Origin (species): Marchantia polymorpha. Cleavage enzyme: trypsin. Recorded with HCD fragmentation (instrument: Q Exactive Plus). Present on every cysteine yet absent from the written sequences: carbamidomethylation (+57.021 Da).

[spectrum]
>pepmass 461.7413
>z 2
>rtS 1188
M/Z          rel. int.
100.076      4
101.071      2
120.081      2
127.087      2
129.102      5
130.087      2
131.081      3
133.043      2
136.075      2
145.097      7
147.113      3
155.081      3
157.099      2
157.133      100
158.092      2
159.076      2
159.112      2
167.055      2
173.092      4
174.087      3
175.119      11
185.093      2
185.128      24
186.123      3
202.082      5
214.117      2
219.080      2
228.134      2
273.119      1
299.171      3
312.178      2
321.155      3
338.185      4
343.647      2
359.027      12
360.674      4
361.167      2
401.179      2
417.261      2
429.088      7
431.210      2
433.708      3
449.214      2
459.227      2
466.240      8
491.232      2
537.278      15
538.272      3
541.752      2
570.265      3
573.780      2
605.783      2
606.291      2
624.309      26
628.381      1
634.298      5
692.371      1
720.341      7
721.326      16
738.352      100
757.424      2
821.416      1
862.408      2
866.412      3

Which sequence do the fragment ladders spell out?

The precursor at m/z 461.7413 with charge 2+ has a neutral mass of 921.468 Da.

y ladder, read from the C-terminal end, beginning with water plus a proton (19.018):
y1 175.119: +156.101 = R
y2 338.185: +163.066 = Y
y3 466.240: +128.055 = Q
y4 537.278: +71.038 = A
y5 624.309: +87.031 = S
y6 738.352: +114.043 = N
Subtracting the last y ion from MH+: 184.12 = possibly A + L/I (order not shown)

The b-ion series, read from the N-terminus, with a start of 1.007 (one proton):
b2 185.128: +184.121 = possibly A + L/I (order not shown)
b3 299.171: +114.043 = N

Putting the steps together: [gap 184.121]NSAQYR. This is not a full sequence.

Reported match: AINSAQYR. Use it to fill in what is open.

AI weighs 184.121, for the gap of 184.121.
The whole peptide comes to 921.467 Da, against 921.468 measured.

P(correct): 99%
Fragment matches: 175.119 y1; 338.185 y2; 466.240 y3; 537.278 y4; 624.309 y5; 738.352 y6; 185.128 b2; 299.171 b3; 158.092 y1-NH3; 321.155 y2-NH3; 449.214 y3-NH3; 720.341 y6-H2O; 721.326 y6-NH3; 360.674 y6-H2O++; 361.167 y6-NH3++; 157.133 a2; 131.081 internal-SA-CO; 159.076 internal-SA; 174.087 internal-NS-CO; 202.082 internal-NS; 228.134 internal-IN; 273.119 internal-NSA; 401.179 internal-NSAQ; 101.071 imm(Q); 136.075 imm(Y)